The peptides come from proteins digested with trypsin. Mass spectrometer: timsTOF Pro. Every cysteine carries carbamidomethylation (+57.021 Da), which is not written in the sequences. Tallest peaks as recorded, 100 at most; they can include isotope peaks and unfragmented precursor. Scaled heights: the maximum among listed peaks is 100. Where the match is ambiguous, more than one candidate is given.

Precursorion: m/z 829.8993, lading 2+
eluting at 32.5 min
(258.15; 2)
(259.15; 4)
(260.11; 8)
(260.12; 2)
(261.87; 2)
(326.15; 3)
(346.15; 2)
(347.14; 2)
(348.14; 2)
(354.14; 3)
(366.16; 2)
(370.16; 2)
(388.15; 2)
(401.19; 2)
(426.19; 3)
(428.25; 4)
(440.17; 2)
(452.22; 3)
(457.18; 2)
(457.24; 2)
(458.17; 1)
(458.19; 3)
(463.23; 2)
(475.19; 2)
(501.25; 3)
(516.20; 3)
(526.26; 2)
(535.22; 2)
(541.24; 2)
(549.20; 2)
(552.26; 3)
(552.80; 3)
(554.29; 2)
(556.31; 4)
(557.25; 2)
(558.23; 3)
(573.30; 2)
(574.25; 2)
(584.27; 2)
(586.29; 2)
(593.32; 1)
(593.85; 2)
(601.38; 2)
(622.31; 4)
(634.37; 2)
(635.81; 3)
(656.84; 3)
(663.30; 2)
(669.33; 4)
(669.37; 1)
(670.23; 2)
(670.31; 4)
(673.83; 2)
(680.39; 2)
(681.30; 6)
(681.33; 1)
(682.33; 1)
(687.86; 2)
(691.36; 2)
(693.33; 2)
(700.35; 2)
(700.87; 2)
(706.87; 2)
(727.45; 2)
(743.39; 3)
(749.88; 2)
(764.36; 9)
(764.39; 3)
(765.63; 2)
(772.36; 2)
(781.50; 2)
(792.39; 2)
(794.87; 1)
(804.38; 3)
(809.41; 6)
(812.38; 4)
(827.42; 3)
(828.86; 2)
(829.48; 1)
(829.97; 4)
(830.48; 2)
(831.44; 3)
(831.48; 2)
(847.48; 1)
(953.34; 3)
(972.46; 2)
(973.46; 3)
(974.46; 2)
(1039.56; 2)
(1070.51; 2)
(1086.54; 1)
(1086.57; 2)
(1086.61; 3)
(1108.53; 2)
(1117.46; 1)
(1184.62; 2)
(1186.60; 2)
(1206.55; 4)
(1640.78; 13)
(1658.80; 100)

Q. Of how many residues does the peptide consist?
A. Residues: 13.

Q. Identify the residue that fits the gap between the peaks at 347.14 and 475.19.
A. The observed gap, 128.05, agrees with the residue mass of glutamine (Q), 128.06.

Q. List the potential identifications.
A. {"MQSQVLYKEEFEK": 0.99}

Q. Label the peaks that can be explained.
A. 552.26 = y4, 681.30 = y5, 809.41 = y6, 972.46 = y7, 1184.62 = y9, 656.84 = y10(2+), 700.35 = y11(2+), 764.39 = y12(2+), 260.11 = b2, 347.14 = b3, 475.19 = b4, 574.25 = b5, 554.29 = b9(2+), 258.15 = y2-18, 663.30 = y5-18, 792.39 = y6-17, 691.36 = y11-18(2+), 457.18 = b4-18, 458.17 = b4-17, 557.25 = b5-17, 669.33 = b6-18, 1658.80 = parent

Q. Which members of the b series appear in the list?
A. b2, b3, b4, b5 and b9.

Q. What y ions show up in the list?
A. y4, y5, y6, y7, y9, y10, y11 and y12.

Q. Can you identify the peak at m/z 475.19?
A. That's b4 at m/z 475.19, in other words the first 4 residues (MQSQ), charge 1+.